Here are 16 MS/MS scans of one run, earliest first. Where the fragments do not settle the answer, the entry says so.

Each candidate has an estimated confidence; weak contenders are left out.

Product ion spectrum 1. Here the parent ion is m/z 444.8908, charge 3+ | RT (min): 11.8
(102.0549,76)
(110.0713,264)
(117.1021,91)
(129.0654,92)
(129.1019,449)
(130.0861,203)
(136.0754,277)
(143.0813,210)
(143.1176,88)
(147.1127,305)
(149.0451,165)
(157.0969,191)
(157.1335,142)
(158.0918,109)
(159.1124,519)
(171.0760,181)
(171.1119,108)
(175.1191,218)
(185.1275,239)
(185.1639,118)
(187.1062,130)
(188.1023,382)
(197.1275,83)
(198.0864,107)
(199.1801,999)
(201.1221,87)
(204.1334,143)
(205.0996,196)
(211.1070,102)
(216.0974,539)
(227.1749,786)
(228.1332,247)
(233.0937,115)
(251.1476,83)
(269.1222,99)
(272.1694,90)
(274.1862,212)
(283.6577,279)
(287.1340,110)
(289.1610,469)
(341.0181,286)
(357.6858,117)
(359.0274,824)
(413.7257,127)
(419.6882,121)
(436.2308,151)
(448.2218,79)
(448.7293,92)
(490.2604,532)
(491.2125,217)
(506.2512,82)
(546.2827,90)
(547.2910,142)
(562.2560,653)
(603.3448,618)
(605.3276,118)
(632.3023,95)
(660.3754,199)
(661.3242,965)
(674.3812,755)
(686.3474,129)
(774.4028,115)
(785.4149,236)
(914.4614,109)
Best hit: SVTMEVGDNKPR
Posterior probability: 0.80
Close rivals: none of these (0.20)
Annotation: 175.1191 y1, 272.1694 y2, 686.3474 y6, 785.4149 y7, 914.4614 y8, 187.1062 b2, 158.0918 y1-NH3, 448.7293 y8-H2O^2, 159.1124 a2, 102.0549 imm. E

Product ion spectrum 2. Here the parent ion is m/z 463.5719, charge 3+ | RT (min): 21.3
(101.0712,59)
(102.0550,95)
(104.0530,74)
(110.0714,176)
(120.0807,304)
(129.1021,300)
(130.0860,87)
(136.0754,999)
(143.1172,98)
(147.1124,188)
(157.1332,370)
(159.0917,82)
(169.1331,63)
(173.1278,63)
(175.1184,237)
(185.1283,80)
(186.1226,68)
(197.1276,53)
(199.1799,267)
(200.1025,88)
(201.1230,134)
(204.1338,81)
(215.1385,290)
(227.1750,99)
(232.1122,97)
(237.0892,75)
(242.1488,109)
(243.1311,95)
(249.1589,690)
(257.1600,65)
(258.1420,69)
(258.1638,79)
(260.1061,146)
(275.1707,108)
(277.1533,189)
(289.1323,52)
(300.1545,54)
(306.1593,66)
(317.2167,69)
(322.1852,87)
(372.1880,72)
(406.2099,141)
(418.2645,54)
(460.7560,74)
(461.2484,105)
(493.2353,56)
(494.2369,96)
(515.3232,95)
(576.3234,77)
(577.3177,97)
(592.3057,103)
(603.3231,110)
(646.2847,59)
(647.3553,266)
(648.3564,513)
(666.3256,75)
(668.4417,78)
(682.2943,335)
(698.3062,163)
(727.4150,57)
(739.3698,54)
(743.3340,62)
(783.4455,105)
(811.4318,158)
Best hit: VEEAGLHLYSNR isolated at M+1
Posterior probability: 0.25
Close rivals: ALVVIC[+57.0215]GQPC[+57.0215]SGK (0.05); none of these (0.70)
Annotation (best match): 175.1184 y1, 201.1230 a2, 102.0550 imm. E, 110.0714 imm. H, 136.0754 imm. Y

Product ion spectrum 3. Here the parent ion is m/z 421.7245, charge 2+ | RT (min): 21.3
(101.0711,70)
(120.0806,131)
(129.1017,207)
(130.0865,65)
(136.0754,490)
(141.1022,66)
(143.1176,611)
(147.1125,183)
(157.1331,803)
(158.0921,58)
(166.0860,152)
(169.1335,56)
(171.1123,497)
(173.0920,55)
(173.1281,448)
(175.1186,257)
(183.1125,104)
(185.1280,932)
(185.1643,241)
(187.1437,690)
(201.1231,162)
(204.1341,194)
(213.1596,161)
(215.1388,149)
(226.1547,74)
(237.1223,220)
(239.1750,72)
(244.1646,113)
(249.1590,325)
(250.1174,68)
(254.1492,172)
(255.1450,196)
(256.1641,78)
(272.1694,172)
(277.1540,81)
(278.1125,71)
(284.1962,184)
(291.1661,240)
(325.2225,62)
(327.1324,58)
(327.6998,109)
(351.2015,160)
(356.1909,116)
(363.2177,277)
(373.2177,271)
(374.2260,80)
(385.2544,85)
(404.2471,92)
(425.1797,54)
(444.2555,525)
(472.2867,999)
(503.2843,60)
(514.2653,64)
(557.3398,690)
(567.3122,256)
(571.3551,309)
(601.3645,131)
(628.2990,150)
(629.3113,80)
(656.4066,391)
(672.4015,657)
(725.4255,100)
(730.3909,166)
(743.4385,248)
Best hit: TLNYFGK
Posterior probability: 0.80
Close rivals: none of these (0.20)
Annotation: 147.1125 y1, 204.1341 y2, 351.2015 y3, 514.2653 y4, 215.1388 b2, 129.1017 y1-H2O, 130.0865 y1-NH3, 187.1437 a2, 120.0806 imm. F, 136.0754 imm. Y

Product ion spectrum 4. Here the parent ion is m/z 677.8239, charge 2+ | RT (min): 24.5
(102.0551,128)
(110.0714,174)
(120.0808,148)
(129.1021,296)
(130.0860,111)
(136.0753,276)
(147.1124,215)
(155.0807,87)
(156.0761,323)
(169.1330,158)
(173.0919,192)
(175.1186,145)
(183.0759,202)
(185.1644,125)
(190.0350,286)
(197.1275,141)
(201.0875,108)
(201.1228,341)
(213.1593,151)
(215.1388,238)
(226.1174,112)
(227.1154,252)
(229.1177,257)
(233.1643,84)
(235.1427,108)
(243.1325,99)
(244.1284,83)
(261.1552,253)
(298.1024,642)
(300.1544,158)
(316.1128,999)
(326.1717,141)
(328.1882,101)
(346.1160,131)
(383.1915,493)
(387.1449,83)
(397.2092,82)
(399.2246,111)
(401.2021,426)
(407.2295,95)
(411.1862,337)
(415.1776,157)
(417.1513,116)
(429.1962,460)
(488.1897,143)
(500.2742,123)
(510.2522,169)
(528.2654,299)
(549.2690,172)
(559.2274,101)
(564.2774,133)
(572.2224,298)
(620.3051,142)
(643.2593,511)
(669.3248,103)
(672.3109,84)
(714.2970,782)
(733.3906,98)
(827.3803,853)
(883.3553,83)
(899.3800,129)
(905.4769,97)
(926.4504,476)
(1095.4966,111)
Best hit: EADIVIAAC[+57.0215]GQAH
Posterior probability: 0.99
Annotation: 156.0761 y1, 227.1154 y2, 572.2224 y5, 643.2593 y6, 714.2970 y7, 827.3803 y8, 926.4504 y9, 201.0875 b2, 316.1128 b3, 429.1962 b4, 528.2654 b5, 183.0759 b2-H2O, 298.1024 b3-H2O, 411.1862 b4-H2O, 510.2522 b5-H2O, 102.0551 a1, 173.0919 a2, 401.2021 a4, 185.1644 int(IV-CO), 201.1228 int(DI-CO), 213.1593 int(IV), 229.1177 int(DI), 300.1544 int(ADI), 328.1882 int(DIV), 346.1160 int(C[+57.0215]GQ), 399.2246 int(ADIV), 417.1513 int(AC[+57.0215]GQ), 110.0714 imm. H

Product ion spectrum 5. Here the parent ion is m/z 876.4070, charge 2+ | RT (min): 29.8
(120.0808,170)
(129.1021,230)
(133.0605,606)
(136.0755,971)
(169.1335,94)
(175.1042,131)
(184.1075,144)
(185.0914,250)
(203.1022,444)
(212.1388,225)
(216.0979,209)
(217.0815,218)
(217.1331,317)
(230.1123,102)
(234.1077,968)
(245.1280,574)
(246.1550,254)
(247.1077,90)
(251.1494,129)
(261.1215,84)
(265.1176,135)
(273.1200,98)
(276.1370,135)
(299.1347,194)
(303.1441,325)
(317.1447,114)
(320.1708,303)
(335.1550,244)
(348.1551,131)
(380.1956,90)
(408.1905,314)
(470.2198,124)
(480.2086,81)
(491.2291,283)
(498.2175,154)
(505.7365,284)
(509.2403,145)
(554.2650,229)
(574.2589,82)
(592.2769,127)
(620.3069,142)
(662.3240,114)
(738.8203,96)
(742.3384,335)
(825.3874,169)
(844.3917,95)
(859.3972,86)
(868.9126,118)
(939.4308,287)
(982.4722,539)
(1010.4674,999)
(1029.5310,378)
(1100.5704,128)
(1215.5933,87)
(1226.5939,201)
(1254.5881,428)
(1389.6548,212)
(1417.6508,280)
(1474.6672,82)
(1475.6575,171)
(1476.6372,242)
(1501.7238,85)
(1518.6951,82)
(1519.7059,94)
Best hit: YRPSSAYNAPFYTTN
Posterior probability: 0.99
Annotation: 133.0605 y1, 234.1077 y2, 335.1550 y3, 498.2175 y4, 742.3384 y6, 320.1708 b2, 662.3240 b6, 825.3874 b7, 939.4308 b8, 470.2198 b8^2, 1010.4674 b9, 505.7365 b9^2, 554.2650 b10^2, 1254.5881 b11, 1417.6508 b12, 1518.6951 b13, 216.0979 y2-H2O, 217.0815 y2-NH3, 317.1447 y3-H2O, 480.2086 y4-H2O, 303.1441 b2-NH3, 574.2589 b5-NH3, 982.4722 a9, 1226.5939 a11, 1389.6548 a12, 185.0914 int(PS), 203.1022 int(TT), 217.1331 int(PF-CO), 245.1280 int(PF), 247.1077 int(YT-H2O), 265.1176 int(YT), 408.1905 int(PFY), 509.2403 int(PFYT), 120.0808 imm. F, 136.0755 imm. Y, 1519.7059 b13 13C

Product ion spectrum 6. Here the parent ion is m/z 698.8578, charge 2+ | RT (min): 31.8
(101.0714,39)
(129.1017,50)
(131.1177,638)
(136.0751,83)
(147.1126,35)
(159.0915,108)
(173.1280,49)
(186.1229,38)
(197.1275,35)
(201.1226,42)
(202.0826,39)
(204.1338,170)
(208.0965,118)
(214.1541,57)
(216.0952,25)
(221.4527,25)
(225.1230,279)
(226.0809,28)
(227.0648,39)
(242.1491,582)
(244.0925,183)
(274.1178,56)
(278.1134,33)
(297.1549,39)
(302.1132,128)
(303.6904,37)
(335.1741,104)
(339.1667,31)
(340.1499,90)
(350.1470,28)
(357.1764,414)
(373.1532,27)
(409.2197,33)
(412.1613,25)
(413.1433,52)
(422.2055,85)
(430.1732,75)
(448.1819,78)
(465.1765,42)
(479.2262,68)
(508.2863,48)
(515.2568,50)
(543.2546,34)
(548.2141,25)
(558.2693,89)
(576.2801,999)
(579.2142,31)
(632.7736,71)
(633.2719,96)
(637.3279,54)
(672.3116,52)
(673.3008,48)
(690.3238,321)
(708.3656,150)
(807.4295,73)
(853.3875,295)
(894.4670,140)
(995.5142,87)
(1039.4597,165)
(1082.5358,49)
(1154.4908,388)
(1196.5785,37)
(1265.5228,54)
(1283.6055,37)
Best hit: ISNSTSVAEVFSR
Posterior probability: 0.90
Annotation: 409.2197 y3, 508.2863 y4, 637.3279 y5, 708.3656 y6, 807.4295 y7, 894.4670 y8, 995.5142 y9, 1082.5358 y10, 1196.5785 y11, 1283.6055 y12, 201.1226 b2, 297.1549 b3-H2O, 672.3116 b7-NH3, 173.1280 a2

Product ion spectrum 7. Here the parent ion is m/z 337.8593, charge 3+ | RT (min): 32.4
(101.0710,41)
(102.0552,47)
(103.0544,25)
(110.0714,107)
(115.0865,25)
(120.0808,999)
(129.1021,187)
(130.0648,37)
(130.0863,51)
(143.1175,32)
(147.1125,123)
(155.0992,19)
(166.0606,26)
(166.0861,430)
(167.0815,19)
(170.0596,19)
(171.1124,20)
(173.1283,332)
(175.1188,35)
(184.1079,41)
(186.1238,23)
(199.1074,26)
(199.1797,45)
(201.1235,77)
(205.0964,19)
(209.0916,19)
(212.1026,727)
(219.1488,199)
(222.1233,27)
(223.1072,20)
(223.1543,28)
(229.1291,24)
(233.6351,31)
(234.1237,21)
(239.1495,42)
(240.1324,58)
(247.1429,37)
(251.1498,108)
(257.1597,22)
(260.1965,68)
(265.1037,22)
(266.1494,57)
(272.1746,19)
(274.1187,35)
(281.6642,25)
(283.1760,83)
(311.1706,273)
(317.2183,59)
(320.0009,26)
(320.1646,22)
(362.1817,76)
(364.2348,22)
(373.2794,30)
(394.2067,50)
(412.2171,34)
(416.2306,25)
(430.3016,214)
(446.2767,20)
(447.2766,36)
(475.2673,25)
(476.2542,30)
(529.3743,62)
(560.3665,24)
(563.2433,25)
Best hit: unidentified

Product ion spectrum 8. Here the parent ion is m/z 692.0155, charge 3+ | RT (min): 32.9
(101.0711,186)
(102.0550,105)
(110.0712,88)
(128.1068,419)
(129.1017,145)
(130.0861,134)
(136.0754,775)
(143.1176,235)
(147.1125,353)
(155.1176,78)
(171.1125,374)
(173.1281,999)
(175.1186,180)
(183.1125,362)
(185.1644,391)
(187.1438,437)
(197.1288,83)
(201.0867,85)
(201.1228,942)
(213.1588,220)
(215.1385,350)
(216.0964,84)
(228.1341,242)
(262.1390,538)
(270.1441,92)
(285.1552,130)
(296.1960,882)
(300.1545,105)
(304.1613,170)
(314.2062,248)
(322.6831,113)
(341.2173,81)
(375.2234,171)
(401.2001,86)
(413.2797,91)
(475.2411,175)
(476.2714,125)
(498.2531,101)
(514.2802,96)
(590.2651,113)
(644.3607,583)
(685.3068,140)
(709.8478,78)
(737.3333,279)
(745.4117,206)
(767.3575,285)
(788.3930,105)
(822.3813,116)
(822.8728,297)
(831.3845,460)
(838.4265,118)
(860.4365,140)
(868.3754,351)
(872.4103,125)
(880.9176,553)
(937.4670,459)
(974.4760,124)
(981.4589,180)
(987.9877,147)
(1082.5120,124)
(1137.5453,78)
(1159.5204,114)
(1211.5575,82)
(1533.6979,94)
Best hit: no confident match

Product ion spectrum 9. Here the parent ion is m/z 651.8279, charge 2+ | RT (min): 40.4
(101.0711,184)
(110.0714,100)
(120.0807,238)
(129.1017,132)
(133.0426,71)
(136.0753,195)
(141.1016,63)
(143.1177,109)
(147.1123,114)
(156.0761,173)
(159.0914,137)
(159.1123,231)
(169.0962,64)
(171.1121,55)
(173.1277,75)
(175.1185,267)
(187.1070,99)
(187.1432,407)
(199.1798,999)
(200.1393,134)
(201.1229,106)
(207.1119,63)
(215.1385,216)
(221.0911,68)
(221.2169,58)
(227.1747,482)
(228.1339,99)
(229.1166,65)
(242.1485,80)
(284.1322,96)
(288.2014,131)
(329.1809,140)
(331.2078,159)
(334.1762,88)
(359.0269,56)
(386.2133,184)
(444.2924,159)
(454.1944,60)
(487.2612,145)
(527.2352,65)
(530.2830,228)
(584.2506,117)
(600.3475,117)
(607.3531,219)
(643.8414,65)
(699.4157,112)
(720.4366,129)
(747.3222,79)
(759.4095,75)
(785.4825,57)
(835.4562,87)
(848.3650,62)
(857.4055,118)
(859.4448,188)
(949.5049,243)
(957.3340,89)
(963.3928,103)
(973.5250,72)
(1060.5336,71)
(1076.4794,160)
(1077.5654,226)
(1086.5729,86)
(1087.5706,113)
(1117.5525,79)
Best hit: IIIDTYGGWGAH
Posterior probability: 0.99
Annotation: 156.0761 y1, 284.1322 y3, 527.2352 y5, 584.2506 y6, 747.3222 y7, 848.3650 y8, 963.3928 y9, 1076.4794 y10, 227.1747 b2, 199.1798 a2, 110.0714 imm. H, 136.0753 imm. Y, 159.0914 imm. W

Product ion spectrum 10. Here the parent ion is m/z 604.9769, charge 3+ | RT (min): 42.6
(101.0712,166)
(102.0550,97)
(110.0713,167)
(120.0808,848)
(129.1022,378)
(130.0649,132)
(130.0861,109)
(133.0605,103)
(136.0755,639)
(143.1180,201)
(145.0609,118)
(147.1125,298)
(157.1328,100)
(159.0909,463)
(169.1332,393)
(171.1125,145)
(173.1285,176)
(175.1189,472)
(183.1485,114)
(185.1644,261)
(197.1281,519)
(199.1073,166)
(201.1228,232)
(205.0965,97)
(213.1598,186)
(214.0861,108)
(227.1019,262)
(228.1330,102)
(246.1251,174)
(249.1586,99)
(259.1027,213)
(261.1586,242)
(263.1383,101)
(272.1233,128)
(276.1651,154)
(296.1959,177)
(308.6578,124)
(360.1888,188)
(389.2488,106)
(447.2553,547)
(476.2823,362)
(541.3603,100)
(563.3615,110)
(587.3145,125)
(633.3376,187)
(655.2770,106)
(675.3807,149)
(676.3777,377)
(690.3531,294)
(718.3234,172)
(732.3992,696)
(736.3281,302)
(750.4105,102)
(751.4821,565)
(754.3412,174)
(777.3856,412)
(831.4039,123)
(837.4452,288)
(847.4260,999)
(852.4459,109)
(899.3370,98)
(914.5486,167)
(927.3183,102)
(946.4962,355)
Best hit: FM[+15.9949]TGTTVLVDGAQSLTR
Posterior probability: 0.99
Annotation: 175.1189 y1, 276.1651 y2, 389.2488 y3, 476.2823 y4, 675.3807 y6, 732.3992 y7, 847.4260 y8, 946.4962 y9, 655.2770 b6, 754.3412 b7, 587.3145 y5-NH3, 736.3281 b7-H2O, 272.1233 int(VDG), 101.0712 imm. Q, 120.0808 imm. F

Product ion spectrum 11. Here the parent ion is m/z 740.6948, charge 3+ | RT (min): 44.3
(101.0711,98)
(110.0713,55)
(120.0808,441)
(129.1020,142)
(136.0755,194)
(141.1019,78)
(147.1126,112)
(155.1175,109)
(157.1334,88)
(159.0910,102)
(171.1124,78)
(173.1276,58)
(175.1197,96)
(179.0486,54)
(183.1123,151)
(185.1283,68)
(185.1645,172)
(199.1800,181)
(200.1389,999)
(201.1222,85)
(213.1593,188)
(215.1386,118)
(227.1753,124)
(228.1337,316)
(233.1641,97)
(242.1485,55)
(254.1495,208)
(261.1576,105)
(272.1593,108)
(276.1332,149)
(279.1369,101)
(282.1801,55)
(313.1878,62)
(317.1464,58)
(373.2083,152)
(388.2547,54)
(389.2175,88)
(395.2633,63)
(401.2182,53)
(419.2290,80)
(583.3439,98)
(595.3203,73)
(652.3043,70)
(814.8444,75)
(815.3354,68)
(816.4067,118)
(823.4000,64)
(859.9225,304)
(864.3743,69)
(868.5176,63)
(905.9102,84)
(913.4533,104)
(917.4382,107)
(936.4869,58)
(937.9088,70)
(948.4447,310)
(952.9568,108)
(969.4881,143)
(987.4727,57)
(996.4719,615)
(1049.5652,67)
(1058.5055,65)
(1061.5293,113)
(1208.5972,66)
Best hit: NISADSPC[+57.0215]RPIWAVAENYR isolated at M+1
Posterior probability: 0.90
Annotation: 175.1197 y1, 652.3043 y5, 816.4067 y13^2, 859.9225 y14^2, 917.4382 y15^2, 952.9568 y16^2, 996.4719 y17^2, 228.1337 b2, 987.4727 y17-H2O^2, 200.1389 a2, 242.1485 int(AVA), 254.1495 int(ISA-H2O), 272.1593 int(ISA), 136.0755 imm. Y, 159.0910 imm. W

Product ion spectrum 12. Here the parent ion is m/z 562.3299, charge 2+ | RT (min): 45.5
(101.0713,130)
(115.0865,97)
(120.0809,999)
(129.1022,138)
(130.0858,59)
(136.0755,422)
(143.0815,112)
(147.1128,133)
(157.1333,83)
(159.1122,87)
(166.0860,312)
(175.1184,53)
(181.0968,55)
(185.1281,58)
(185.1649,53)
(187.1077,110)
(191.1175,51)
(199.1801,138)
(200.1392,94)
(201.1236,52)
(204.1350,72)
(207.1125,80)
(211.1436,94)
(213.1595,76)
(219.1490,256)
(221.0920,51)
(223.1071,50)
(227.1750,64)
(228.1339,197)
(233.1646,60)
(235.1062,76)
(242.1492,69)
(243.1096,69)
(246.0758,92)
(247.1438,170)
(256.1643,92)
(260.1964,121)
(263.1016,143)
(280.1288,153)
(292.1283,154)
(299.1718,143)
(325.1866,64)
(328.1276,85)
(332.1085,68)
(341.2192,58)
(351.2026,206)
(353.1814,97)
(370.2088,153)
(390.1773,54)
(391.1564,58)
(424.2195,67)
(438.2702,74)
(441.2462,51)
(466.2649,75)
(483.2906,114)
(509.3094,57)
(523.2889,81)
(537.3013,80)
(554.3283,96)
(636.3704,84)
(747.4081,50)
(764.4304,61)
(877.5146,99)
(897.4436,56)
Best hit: VFLQITQFK
Posterior probability: 0.90
Annotation: 147.1128 y1, 523.2889 y4, 636.3704 y5, 764.4304 y6, 877.5146 y7, 247.1438 b2, 129.1022 y1-H2O, 130.0858 y1-NH3, 747.4081 y6-NH3, 219.1490 a2, 101.0713 imm. Q, 120.0809 imm. F

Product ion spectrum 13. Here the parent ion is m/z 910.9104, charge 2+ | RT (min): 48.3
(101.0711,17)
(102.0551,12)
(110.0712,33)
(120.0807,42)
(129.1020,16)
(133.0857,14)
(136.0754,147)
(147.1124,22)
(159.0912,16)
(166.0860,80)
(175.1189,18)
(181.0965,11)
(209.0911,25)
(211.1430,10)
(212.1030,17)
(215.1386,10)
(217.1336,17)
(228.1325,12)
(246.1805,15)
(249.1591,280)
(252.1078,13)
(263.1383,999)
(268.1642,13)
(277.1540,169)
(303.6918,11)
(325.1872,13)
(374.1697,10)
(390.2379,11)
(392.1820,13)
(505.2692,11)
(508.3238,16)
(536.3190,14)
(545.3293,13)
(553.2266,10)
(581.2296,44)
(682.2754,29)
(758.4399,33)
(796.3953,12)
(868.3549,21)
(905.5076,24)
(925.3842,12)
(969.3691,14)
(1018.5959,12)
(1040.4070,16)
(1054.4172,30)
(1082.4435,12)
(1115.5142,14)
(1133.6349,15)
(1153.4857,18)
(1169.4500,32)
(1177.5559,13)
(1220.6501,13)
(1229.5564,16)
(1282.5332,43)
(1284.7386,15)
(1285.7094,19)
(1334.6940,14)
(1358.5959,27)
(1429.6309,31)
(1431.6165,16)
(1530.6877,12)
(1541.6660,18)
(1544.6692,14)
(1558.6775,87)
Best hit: YIIDGEWTHNEAEPF
Posterior probability: 0.99
Annotation: 166.0860 y1, 263.1383 y2, 392.1820 y3, 1544.6692 y13, 277.1540 b2, 390.2379 b3, 505.2692 b4, 1115.5142 b9, 1229.5564 b10, 1358.5959 b11, 1429.6309 b12, 1558.6775 b13, 374.1697 y3-H2O, 249.1591 a2, 1530.6877 a13, 252.1078 int(HN), 102.0551 imm. E, 110.0712 imm. H, 120.0807 imm. F, 136.0754 imm. Y, 159.0912 imm. W

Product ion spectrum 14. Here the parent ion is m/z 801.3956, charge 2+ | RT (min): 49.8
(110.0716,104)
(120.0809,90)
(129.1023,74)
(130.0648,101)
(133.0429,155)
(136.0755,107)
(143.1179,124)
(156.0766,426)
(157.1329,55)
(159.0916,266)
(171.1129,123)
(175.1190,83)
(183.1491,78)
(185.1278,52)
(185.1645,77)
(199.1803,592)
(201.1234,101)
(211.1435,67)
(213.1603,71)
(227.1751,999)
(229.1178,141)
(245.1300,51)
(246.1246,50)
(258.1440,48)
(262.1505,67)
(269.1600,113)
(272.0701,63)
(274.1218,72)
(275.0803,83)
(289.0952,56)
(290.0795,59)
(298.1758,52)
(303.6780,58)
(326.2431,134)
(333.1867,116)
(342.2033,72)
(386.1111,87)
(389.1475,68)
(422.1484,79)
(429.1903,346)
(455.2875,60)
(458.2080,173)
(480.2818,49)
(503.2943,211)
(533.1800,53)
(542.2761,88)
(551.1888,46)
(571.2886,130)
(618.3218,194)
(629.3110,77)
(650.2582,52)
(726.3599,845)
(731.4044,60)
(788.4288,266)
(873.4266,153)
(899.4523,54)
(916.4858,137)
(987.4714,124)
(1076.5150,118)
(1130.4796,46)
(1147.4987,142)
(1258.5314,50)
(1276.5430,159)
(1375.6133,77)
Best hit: LLVEC[+57.0215]NFPSIC[+57.0215]IH
Posterior probability: 0.99
Annotation: 156.0766 y1, 269.1600 y2, 429.1903 y3, 542.2761 y4, 629.3110 y5, 726.3599 y6, 873.4266 y7, 987.4714 y8, 1147.4987 y9, 1276.5430 y10, 1375.6133 y11, 227.1751 b2, 326.2431 b3, 455.2875 b4, 1130.4796 y9-NH3, 1258.5314 y10-H2O, 199.1803 a2, 185.1645 int(LV-CO), 201.1234 int(SI), 213.1603 int(LV), 229.1178 int(VE), 245.1300 int(FP), 246.1246 int(IC[+57.0215]-CO), 272.0701 int(EC[+57.0215]-H2O), 274.1218 int(IC[+57.0215]), 275.0803 int(C[+57.0215]N), 290.0795 int(EC[+57.0215]), 298.1758 int(PSI), 342.2033 int(LVE), 389.1475 int(VEC[+57.0215]), 422.1484 int(C[+57.0215]NF), 458.2080 int(PSIC[+57.0215]), 551.1888 int(EC[+57.0215]NF), 571.2886 int(PSIC[+57.0215]I), 110.0716 imm. H, 120.0809 imm. F, 133.0429 imm. C(cam)

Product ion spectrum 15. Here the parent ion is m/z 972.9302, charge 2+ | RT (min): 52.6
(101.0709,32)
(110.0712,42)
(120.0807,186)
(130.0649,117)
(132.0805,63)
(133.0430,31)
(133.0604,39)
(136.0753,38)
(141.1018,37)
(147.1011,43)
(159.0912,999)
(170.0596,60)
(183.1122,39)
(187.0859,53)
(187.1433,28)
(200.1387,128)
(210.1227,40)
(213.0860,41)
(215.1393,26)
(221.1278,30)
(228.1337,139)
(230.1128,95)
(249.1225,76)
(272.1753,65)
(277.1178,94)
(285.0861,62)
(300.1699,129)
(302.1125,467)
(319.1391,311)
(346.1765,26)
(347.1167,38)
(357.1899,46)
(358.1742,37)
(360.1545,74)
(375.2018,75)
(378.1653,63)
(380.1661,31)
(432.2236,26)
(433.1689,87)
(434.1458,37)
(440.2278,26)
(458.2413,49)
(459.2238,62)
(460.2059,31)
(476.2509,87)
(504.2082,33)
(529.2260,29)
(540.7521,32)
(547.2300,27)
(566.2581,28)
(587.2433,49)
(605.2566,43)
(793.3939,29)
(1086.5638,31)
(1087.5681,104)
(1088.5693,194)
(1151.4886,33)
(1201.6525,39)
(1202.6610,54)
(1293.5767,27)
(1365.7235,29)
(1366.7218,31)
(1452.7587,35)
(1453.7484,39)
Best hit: QVFTPGYDATSC[+57.0215]WLWN
Posterior probability: 0.90
Annotation: 133.0604 y1, 319.1391 y2, 432.2236 y3, 228.1337 b2, 375.2018 b3, 476.2509 b4, 793.3939 b7, 302.1125 y2-NH3, 210.1227 b2-H2O, 357.1899 b3-H2O, 358.1742 b3-NH3, 458.2413 b4-H2O, 459.2238 b4-NH3, 101.0709 a1, 200.1387 a2, 221.1278 int(FT-CO), 249.1225 int(FT), 272.1753 int(WL-CO), 300.1699 int(WL), 346.1765 int(FTP), 347.1167 int(C[+57.0215]W), 433.1689 int(PGYD), 434.1458 int(SC[+57.0215]W), 504.2082 int(PGYDA), 547.2300 int(SC[+57.0215]WL), 605.2566 int(PGYDAT), 120.0807 imm. F, 133.0430 imm. C(cam), 136.0753 imm. Y, 159.0912 imm. W

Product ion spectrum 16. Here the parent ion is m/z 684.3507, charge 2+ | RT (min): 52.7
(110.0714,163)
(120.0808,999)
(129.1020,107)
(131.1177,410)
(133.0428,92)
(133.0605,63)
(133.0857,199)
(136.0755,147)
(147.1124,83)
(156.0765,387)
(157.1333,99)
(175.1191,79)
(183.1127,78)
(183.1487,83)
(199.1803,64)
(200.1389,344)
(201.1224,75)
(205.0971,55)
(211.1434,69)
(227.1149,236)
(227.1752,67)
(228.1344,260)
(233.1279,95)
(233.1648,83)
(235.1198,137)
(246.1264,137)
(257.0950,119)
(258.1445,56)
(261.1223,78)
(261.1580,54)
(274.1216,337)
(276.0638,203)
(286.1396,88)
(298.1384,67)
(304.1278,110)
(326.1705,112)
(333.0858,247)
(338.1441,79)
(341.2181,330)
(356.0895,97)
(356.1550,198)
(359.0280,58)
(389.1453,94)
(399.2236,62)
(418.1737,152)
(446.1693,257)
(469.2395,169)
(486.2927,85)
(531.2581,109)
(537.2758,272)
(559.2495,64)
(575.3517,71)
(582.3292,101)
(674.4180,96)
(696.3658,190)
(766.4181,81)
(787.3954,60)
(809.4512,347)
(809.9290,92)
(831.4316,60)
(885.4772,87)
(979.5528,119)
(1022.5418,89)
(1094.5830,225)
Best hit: IC[+57.0215]DGILNLLEAH
Posterior probability: 0.99
Annotation: 156.0765 y1, 227.1149 y2, 356.1550 y3, 469.2395 y4, 582.3292 y5, 696.3658 y6, 809.4512 y7, 979.5528 y9, 1094.5830 y10, 274.1216 b2, 389.1453 b3, 446.1693 b4, 559.2495 b5, 338.1441 y3-H2O, 246.1264 a2, 418.1737 a4, 531.2581 a5, 286.1396 int(DGI), 333.0858 int(C[+57.0215]DG), 341.2181 int(ILN), 399.2236 int(DGIL), 110.0714 imm. H, 133.0428 imm. C(cam)

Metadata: Sample origin: Arabidopsis thaliana. Recorded for this sample: material: anthers; time: flower stage 12-15; genotype: QQS overexpression (35S:QQS-Flag); extract: anti-FLAG immunoprecipitation. The enzyme used for digestion was trypsin. Data were collected with HCD fragmentation on LTQ.